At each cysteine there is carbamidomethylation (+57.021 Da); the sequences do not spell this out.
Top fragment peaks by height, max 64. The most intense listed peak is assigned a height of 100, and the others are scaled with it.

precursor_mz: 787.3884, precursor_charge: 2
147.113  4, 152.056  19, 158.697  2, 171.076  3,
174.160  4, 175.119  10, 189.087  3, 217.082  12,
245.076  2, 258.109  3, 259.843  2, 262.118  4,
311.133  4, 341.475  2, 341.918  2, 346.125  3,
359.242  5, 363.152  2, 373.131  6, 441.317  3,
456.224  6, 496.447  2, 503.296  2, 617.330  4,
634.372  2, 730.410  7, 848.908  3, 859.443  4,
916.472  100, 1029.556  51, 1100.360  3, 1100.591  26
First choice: TDEQALGEIEEAIR, secure, 99%
Mods: none
Calculated mass: 1572.7631 Da
Precursor mass error: -0.6 ppm
Intensity explained: 75%
Cleavages seen: 10 of 13
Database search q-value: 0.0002
Protein: Probable splicing factor, arginine/serine-rich 7 (rsp-7, O01159)
Position in protein: 249-262
Protein's organism: Caenorhabditis elegans
Neutral mass: 1572.762 Da
Interpreted peaks: {"175.119": "y(1)", "189.087": "a(2)", "217.082": "b(2)", "245.076": "int(DE)", "258.109": "int(EQ)", "346.125": "b(3)", "359.242": "y(3)", "617.330": "y(5)", "730.410": "y(6)", "859.443": "y(7)", "916.472": "y(8)", "1029.556": "y(9)", "1100.591": "y(10)"}

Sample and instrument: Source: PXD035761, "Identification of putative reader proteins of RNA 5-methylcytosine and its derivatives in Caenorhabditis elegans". Origin (species): Caenorhabditis elegans. The digest was prepared with trypsin. Data were collected on Q Exactive. The software merged each recognised isotope cluster into one peak at charge 1.